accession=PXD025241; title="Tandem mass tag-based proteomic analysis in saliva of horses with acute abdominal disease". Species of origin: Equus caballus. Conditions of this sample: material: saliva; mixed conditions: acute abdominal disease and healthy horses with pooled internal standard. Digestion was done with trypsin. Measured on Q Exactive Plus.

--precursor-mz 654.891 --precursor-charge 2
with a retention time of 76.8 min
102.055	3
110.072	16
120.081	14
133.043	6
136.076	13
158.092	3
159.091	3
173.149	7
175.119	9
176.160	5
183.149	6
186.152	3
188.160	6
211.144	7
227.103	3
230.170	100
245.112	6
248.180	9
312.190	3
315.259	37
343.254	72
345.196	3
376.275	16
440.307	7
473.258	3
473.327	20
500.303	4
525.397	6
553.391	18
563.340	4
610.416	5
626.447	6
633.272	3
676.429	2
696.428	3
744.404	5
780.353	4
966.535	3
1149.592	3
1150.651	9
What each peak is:
133.043  immonium C(cam)
136.076  immonium Y
230.170  tag ion
315.259  a1
343.254  b1
376.275  y1
473.327  y2
563.340  b3
676.429  b4
966.535  y6
Interpretation: (tmt)-IGYLC(cam)PK(tmt) 98%
Mods: a TMT 6/10/11-plex tag on the N-terminus, carbamidomethylation on C5 and a TMT 6/10/11-plex tag on K7
Chemical formula: C55[13C]8H103N11[15N]2O14S
Calculated mass: 1307.7677 Da
Explained intensity: 60%
Protein: Serine peptidase inhibitor Kazal type 5 (SPINK5, F6W1Z1)
Location: 932-938
Precursor neutral mass: 1307.767 Da
Order not shown by the fragments: G2-Y3